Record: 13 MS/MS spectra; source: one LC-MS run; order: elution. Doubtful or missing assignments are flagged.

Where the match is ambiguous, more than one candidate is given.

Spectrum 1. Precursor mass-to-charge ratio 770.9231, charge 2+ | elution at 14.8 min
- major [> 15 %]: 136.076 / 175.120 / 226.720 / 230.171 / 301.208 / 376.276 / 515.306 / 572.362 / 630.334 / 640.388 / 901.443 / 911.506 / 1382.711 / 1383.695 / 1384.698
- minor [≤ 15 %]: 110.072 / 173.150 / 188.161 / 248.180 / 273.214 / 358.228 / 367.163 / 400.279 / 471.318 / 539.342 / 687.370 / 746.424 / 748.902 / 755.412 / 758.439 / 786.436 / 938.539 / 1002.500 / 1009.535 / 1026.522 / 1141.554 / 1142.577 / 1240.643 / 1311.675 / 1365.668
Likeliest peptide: [TMT6plex]-AVDDGVN[Deamidated]TYK[TMT6plex]
Confidence in the match: 0.99
PTMs: a TMT 6/10/11-plex tag on the N-terminus, deamidation on N7 and a TMT 6/10/11-plex tag on K10
Explained intensity: 52%
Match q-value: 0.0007
Source protein: T-complex protein 1 subunit theta (CCT8, Q94K05)
Location: 394-403
Taxon: Arabidopsis thaliana
Marked peaks:
- whole tag, 230.171
- y3, 640.388
- y1, 376.276
- b1, 301.208
- b4, 630.334
- b3, 515.306
- imm(Y), 136.076
- b7, 901.443
- y6, 911.506
- a1, 273.214
- y4, 755.412
- y2, 539.342
- b6, 786.436
- y7, 1026.522
- y8, 1141.554
- b5, 687.370
- y9, 1240.643
- a6, 758.439
- b2, 400.279
- b8, 1002.500

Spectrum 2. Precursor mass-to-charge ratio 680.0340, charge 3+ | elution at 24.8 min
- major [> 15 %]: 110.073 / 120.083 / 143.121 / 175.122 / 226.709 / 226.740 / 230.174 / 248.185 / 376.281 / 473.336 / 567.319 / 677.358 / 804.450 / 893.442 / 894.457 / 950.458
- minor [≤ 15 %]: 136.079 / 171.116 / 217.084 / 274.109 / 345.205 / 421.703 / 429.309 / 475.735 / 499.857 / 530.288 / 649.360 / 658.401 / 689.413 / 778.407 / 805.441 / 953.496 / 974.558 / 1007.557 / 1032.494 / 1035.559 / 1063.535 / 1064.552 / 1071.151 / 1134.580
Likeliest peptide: [TMT6plex]-DQGFTN[Deamidated]GIAVDSEPK[TMT6plex] via the M+1 peak
Confidence in the match: 0.90
PTMs: a TMT 6/10/11-plex tag on the N-terminus, deamidation on N6 and a TMT 6/10/11-plex tag on K15
Explained intensity: 69%
Marked peaks:
- y2, 473.336
- b7, 950.458
- whole tag, 230.174
- y1, 376.281
- imm(F), 120.083
- b4, 677.358
- b6, 893.442
- y5, 804.450
- b6 isotope, 894.457
- int GI-CO, 143.121
- y4, 689.413
- b8, 1063.535
- b5, 778.407
- int GI, 171.116
- a8, 1035.559
- b9, 1134.580
- b3, 530.288
- int TN[Deamidated], 217.084
- b8 isotope, 1064.552
- y5 isotope, 805.441
- int TN[Deamidated]G, 274.109
- a4, 649.360
- y7, 974.558
- b1, 345.205

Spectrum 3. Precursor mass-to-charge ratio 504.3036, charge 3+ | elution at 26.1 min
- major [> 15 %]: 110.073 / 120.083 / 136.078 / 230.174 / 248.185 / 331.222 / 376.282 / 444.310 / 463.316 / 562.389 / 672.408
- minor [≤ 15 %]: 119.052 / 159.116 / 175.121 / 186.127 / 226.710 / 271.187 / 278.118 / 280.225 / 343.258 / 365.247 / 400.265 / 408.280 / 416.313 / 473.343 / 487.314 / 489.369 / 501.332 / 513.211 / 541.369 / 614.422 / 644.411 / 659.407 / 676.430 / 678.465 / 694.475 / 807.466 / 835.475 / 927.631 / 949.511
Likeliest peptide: [TMT6plex]-TIPMYNVSK[TMT6plex]
Confidence in the match: 0.99
PTMs: a TMT 6/10/11-plex tag on the N-terminus and a TMT 6/10/11-plex tag on K9
Explained intensity: 70%
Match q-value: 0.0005
Source protein: AP-4 complex subunit mu (AP4M, Q9SB50)
Location: 409-417
Taxon: Arabidopsis thaliana
Marked peaks:
- imm(Y), 136.078
- y2, 463.316
- b2, 444.310
- whole tag, 230.174
- b4, 672.408
- y1, 376.282
- y3, 562.389
- b1, 331.222
- a4, 644.411
- b5, 835.475
- y4, 676.430
- b6, 949.511
- int YN, 278.118
- y4-NH3, 659.407
- a2, 416.313
- a5, 807.466
- b3, 541.369

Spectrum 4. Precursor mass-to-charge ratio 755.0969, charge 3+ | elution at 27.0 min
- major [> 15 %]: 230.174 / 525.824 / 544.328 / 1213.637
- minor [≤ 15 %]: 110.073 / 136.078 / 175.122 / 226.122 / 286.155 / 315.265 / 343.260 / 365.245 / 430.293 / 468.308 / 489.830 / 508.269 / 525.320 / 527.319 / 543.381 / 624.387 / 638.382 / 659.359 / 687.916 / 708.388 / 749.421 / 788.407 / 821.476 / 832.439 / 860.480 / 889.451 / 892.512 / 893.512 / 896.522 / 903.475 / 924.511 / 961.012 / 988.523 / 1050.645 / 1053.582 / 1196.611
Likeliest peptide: [TMT6plex]-ARLSIYDPQVTEDQIQR via the M+2 peak
Confidence in the match: 0.90
PTMs: a TMT 6/10/11-plex tag on the N-terminus
Explained intensity: 35%
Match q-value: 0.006
Marked peaks:
- y10, 1213.637
- whole tag, 230.174
- y4, 544.328
- y1, 175.122
- y7, 889.451
- y8, 988.523
- y5, 659.359
- y2-NH3, 286.155
- y10-NH3, 1196.611
- imm(Y), 136.078
- y6, 788.407

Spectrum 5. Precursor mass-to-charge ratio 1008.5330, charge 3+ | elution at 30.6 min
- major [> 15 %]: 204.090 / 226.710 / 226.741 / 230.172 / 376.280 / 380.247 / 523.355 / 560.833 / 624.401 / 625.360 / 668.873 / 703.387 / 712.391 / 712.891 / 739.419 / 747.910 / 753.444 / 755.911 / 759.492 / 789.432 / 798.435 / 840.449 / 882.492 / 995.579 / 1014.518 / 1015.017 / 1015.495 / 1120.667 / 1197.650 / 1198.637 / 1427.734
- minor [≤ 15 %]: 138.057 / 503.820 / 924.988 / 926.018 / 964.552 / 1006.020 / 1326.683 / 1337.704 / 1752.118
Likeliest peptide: [TMT6plex]-K[TMT6plex]GDFVDESSATTESDIEETFK[TMT6plex] via the M+1 peak
Confidence in the match: 0.70
Other candidates: [TMT6plex]-K[TMT6plex]GDFVDESSATTESDLEETFK[TMT6plex] via the M+1 peak (confidence 0.25)
Marked peaks (best match):
- b6^2+, 560.833
- b3^2+, 380.247
- whole tag, 230.172
- y5, 882.492
- y1, 376.280
- b9-H2O^2+, 703.387
- b9^2+ isotope, 712.891
- b15^2+ isotope, 1015.017
- y2, 523.355
- b9^2+, 712.391
- y3, 624.401
- b10^2+, 747.910
- y8, 1197.650
- y4, 753.444
- b7^2+, 625.360
- b11-H2O^2+, 789.432
- b6, 1120.667
- b8^2+, 668.873
- b3, 759.492
- b15^2+, 1014.518
- y6, 995.579
- b11^2+, 798.435
- y8 isotope, 1198.637
- y10, 1427.734
- b12-NH3^2+, 840.449
- y9, 1326.683

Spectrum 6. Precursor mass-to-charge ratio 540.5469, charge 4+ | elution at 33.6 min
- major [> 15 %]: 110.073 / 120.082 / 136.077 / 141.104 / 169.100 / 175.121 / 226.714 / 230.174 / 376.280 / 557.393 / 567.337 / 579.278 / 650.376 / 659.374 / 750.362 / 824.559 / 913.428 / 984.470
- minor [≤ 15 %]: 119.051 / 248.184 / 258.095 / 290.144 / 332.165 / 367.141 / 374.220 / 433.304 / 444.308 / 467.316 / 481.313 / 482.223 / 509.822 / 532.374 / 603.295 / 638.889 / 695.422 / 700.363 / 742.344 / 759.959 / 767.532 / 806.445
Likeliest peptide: [TMT6plex]-TILPLGHGDPSVYPC[Carbamidomethyl]FR via the M+1 peak
Confidence in the match: 0.99
PTMs: a TMT 6/10/11-plex tag on the N-terminus and carbamidomethylation on C15
Explained intensity: 66%
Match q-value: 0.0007
Marked peaks:
- imm(Y), 136.077
- y4, 579.278
- b9^2+, 567.337
- imm(H), 110.073
- imm(F), 120.082
- b11-H2O^2+, 650.376
- b3, 557.393
- b6, 824.559
- whole tag, 230.174
- y1, 175.121
- b11^2+, 659.374
- y4^2+, 290.144
- y3, 482.223
- b2, 444.308
- y5, 742.344
- b5, 767.532
- b7^2+, 481.313
- int GHGD, 367.141
- b8^2+, 509.822
- int PC[Carbamidomethyl], 258.095

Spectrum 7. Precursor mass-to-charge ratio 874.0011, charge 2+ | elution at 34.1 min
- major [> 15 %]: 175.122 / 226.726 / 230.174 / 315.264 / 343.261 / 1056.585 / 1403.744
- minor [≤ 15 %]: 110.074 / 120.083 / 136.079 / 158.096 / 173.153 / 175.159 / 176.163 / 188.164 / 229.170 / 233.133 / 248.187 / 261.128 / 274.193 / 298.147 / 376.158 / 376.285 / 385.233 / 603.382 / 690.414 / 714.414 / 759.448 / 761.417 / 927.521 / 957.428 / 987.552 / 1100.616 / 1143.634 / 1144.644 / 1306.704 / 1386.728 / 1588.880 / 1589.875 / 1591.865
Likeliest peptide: [TMT6plex]-LPYSPAELAATEVR via the M+1 peak
Confidence in the match: 0.99
PTMs: a TMT 6/10/11-plex tag on the N-terminus
Explained intensity: 69%
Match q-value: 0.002
Marked peaks:
- whole tag, 230.174
- y13, 1403.744
- b1, 343.261
- a1, 315.264
- y1, 175.122
- y10, 1056.585
- y2, 274.193
- b7, 987.552
- y12, 1306.704
- y7, 759.448
- int PY-CO, 233.133
- imm(Y), 136.079
- int PAE, 298.147
- y11 isotope, 1144.644
- b4, 690.414
- b3, 603.382
- y13-NH3, 1386.728
- y11, 1143.634
- int PY, 261.128
- y1-NH3, 158.096
- y3-H2O, 385.233

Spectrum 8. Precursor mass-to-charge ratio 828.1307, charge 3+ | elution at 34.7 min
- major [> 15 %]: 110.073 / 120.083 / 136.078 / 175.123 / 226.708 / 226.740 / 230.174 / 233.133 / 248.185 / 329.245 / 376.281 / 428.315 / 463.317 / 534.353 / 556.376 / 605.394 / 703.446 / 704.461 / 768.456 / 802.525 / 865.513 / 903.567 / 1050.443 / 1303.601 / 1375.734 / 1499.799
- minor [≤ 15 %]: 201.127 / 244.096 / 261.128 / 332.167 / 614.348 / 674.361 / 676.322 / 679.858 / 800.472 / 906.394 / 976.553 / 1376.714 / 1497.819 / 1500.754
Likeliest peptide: [TMT6plex]-VVQFVTNNEDLQPYAASK[TMT6plex] via the M+1 peak
Confidence in the match: 0.90
PTMs: a TMT 6/10/11-plex tag on the N-terminus and a TMT 6/10/11-plex tag on K18
Explained intensity: 69%
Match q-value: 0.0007
Marked peaks:
- whole tag, 230.174
- y6, 865.513
- b4, 703.446
- imm(Y), 136.078
- b5, 802.525
- y1, 376.281
- y4, 605.394
- imm(F), 120.083
- y3, 534.353
- y2, 463.317
- b3, 556.376
- b4 isotope, 704.461
- int PY-CO, 233.133
- b1, 329.245
- b2, 428.315
- y5, 768.456
- b10, 1375.734
- b6, 903.567
- int PYA, 332.167
- int PY, 261.128
- int NE, 244.096
- y7-NH3, 976.553
- int VT, 201.127

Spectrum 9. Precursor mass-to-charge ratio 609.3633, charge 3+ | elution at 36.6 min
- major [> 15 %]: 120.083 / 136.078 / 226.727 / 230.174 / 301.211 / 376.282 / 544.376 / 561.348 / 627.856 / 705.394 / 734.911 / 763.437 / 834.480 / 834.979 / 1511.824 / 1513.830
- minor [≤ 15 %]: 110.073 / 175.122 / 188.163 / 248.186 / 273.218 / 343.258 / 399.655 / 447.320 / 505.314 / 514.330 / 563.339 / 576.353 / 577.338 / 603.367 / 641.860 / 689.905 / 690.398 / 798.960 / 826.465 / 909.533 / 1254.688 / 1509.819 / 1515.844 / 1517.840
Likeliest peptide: [TMT6plex]-AFGAELVLTEPAK[TMT6plex] plus a sodium ion in place of a proton (+21.982 Da), site not determined
Confidence in the match: 0.90
Source protein: Cysteine synthase, chloroplastic/chromoplastic (OASB, P47999)
Location: 181-193
Taxon: Arabidopsis thaliana
Marked peaks:
- whole tag, 230.174
- imm(F), 120.083
- y1, 376.282
- y3, 544.376
- y12^2+, 763.437
- y8^2+, 561.348
- b5, 705.394
- b1, 301.211
- y11^2+ isotope, 690.398
- b3, 505.314
- b4, 576.353
- a1, 273.218
- y2, 447.320
- y6, 909.533
- y11^2+, 689.905
- precursor-H2O^3+, 603.367

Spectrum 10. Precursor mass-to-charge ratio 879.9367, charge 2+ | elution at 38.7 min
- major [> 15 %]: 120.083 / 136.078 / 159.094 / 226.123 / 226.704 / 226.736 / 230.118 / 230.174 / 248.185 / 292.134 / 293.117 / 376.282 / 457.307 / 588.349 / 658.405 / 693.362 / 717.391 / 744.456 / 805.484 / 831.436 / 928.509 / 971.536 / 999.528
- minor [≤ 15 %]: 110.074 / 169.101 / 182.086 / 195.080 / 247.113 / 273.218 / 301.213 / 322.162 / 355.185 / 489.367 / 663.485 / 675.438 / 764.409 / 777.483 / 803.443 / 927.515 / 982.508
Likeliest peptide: [TMT6plex]-NIMENPAWYTQY
Confidence in the match: 0.99
PTMs: a TMT 6/10/11-plex tag on the N-terminus
Explained intensity: 55%
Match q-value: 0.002
Marked peaks:
- b5, 831.436
- imm(W), 159.094
- whole tag, 230.174
- b7, 999.528
- b4, 717.391
- imm(Y), 136.078
- b3, 588.349
- y2-H2O, 292.134
- b2, 457.307
- int TQ, 230.118
- y2-NH3, 293.117
- a7, 971.536
- b6, 928.509
- a5, 803.443
- int PAW, 355.185
- b7-NH3, 982.508
- int PA, 169.101
- y1, 182.086

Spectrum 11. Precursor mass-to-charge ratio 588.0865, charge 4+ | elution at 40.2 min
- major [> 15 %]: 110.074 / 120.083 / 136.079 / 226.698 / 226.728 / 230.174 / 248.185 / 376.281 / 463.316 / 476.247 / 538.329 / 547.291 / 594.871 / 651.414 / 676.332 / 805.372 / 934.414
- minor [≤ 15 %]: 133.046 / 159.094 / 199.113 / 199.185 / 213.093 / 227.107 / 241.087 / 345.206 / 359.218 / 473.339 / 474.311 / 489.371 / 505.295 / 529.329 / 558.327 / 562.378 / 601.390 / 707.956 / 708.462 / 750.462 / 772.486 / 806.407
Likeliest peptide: [TMT6plex]-DMAEEELIILRDEVSK[TMT6plex] via the M+1 peak
Confidence in the match: 0.99
PTMs: a TMT 6/10/11-plex tag on the N-terminus and a TMT 6/10/11-plex tag on K16
Explained intensity: 58%
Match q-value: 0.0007
Marked peaks:
- y9^2+, 651.414
- y8^2+, 594.871
- y1, 376.281
- whole tag, 230.174
- b6, 934.414
- b4, 676.332
- b5, 805.372
- b3, 547.291
- b2, 476.247
- y2, 463.316
- y7^2+, 538.329
- y10^2+ isotope, 708.462
- y10^2+, 707.956
- y11^2+, 772.486
- b1, 345.206
- y3, 562.378
- y12^3+, 558.327
- y7-H2O^2+, 529.329
- y7^3+, 359.218

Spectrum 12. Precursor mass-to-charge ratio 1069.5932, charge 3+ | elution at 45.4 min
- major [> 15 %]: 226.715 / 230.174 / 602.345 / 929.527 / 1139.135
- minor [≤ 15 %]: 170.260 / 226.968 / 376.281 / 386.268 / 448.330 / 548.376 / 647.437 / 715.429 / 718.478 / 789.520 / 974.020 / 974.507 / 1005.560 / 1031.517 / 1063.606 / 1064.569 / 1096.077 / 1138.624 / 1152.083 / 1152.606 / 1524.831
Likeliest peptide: [TMT6plex]-GVTDIVDGNRPTSEEFLENLAAVTAK[TMT6plex] via the M+2 peak
Confidence in the match: 0.75
Other candidates: [TMT6plex]-GVTDIVDGN[Deamidated]RPTSEEFLENLAAVTAK[TMT6plex] via the M+1 peak (confidence 0.05); [TMT6plex]-GVTDIVDGNRPTSEEFLEN[Deamidated]LAAVTAK[TMT6plex] via the M+1 peak (confidence 0.05)
Source protein: 5'-methylthioadenosine/S-adenosylhomocysteine nucleosidase (MTN2, Q7XA67)
Location: 209-234
Taxon: Arabidopsis thaliana
Marked peaks (best match):
- b4, 602.345
- b7, 929.527
- y19^2+ isotope, 1139.135
- whole tag, 230.174
- y6, 789.520
- y19^2+, 1138.624
- y4, 647.437
- y3, 548.376
- y1, 376.281
- b13-NH3, 1524.831
- y5, 718.478
- b2, 386.268
- b5, 715.429
- b19^2+, 1152.083

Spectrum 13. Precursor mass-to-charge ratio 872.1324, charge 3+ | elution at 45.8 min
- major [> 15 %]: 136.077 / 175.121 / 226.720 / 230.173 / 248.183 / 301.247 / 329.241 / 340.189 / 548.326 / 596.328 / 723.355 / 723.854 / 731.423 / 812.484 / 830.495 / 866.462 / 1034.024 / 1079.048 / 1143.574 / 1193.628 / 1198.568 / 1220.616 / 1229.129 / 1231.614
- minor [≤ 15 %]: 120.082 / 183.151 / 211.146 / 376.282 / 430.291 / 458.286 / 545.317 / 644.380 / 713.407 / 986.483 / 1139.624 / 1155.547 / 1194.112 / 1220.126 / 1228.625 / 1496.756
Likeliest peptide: [TMT6plex]-VESVSVPLEVMPSGQFEPLYR with a sodium ion in place of a proton (+21.982 Da); the site is not settled
Confidence in the match: 0.40
Other candidates: none of these (confidence 0.60)
Marked peaks:
- whole tag, 230.173
- y1, 175.121
- y4, 548.326
- b6, 830.495
- b5, 731.423
- y10, 1193.628
- y20^2+, 1143.574
- y19^2+, 1079.048
- imm(Y), 136.077
- b6-H2O, 812.484
- int EPL, 340.189
- b1, 329.241
- a1, 301.247
- precursor-NH3^3+, 866.462
- b3, 545.317
- b2, 458.286
- b5-H2O, 713.407
- imm(F), 120.082
- a2, 430.291
- int PL, 211.146
- int PL-CO, 183.151
- b4, 644.380

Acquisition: Sample from Arabidopsis thaliana. Conditions of this sample: material: whole seedlings. Digest: trypsin. Note that the data were acquired on Q Exactive with HCD fragmentation.